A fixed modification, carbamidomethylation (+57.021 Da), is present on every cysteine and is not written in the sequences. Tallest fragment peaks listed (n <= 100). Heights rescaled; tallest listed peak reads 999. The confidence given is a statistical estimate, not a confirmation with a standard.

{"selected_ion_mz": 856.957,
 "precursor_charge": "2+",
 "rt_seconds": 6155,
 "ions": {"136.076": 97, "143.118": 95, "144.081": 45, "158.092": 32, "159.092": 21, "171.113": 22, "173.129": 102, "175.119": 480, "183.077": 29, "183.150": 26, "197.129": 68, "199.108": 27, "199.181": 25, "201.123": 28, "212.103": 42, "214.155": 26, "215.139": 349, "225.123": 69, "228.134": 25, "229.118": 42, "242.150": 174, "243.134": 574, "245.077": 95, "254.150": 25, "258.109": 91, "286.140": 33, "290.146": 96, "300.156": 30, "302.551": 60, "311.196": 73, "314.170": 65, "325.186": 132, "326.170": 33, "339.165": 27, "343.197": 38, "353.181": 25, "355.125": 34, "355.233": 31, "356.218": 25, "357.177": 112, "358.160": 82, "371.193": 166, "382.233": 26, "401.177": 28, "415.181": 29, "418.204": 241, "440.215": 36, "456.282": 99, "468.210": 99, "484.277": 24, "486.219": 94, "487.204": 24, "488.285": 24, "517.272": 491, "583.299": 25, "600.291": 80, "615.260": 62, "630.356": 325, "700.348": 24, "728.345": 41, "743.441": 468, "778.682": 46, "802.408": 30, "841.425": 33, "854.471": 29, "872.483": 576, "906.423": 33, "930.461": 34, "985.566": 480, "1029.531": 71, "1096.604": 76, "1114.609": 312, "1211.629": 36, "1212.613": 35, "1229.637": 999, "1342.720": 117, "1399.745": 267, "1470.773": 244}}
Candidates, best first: {"LEAGIDELELIVQDR": 0.99}
Theoretical neutral mass: 1711.8992 Da; Explained intensity: 83%; Backbone bonds with an ion: 13 of 14; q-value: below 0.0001; From protein: peptidylprolyl isomerase (KK1_046615, A0A151QQR2); Neutral mass: 1711.899 Da; Order not fixed by the main ion series: L1-E2
Fragment matches: {"y10": 1229.637, "y7": 872.483, "b2": 243.134, "y4": 517.272, "y8": 985.566, "y1": 175.119, "y6": 743.441, "a2": 215.139, "y5": 630.356, "y9": 1114.609, "y12": 1399.745, "y13": 1470.773, "y3": 418.204, "int. AGI": 242.150, "b4": 371.193, "y11": 1342.720, "int. AGID": 357.177, "a5": 456.282, "y2": 290.146, "int. DE": 245.077, "int. GI-CO": 143.118, "int. EAG": 258.109, "int. IDE": 358.160, "y9-H2O": 1096.604, "b2-H2O": 225.123, "b3": 314.170, "int. ID": 229.118, "b7": 728.345, "a4": 343.197, "y10-H2O": 1211.629, "y10-NH3": 1212.613, "b8": 841.425, "int. GID": 286.140, "y1-NH3": 158.092, "y7-H2O": 854.471, "int. GIDE": 415.181, "y3-NH3": 401.177, "int. ID-CO": 201.123, "int. LEL": 356.218, "b4-H2O": 353.181, "int. VQ": 228.134, "int. DELE": 487.204, "a7": 700.348, "b5": 484.277, "int. GI": 171.113}

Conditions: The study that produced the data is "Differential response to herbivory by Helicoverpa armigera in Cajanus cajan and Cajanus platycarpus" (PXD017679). Organism(s): Cajanus cajan. Leaf proteomes of pod borer susceptible Cajanus cajan and resistant wild relative Cajanus platycarpus are compared after Helicoverpa armigera herbivory. The design likely includes control and herbivore-fed leaves at time points such as 96 h. Sample conditions: material: leaf. Cleavage enzyme: trypsin. The mass spectrometer was Q Exactive HF.